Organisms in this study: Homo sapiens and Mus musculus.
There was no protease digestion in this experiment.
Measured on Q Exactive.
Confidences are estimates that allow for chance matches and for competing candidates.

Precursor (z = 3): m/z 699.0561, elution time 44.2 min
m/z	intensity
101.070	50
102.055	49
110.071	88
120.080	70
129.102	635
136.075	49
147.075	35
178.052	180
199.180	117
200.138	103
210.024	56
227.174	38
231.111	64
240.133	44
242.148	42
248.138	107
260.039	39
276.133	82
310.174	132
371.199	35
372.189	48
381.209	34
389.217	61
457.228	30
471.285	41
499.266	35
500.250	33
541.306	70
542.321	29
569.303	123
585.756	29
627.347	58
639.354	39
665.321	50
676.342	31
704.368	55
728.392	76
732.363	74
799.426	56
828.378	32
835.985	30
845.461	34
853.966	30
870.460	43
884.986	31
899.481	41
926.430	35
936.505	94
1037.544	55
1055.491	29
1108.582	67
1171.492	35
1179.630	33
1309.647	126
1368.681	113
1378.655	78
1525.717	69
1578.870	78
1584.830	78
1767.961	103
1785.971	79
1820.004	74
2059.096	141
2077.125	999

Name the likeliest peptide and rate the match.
{"QFLQKSLAAATGKQELAKY": 0.99}

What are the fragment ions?
a(1) 101.070; imm(E) 102.055; imm(F) 120.080; imm(Y) 136.075; y(2)-NH3++ 147.075; a(2) 248.138; b(2) 276.133; y(2) 310.174; b(3)-H2O 371.199; b(3)-NH3 372.189; y(3) 381.209; b(3) 389.217; b(4)-H2O 499.266; b(4)-NH3 500.250; b(5)-H2O 627.347; b(14)-NH3++ 728.392; y(16)-NH3++ 845.461; y(16)++ 853.966; b(17)-NH3++ 884.986; b(8)-NH3 899.481; y(8) 936.505; y(9) 1037.544; y(10) 1108.582; y(11) 1179.630; y(15) 1578.870; b(15)-NH3 1584.830; b(17)-H2O 1767.961; b(17) 1785.971; y(17) 1820.004

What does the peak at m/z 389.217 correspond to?
The ion b(3) accounts for m/z 389.217: the first 3 residues (QFL), charge 1+.

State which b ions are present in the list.
b2, b3 and b17.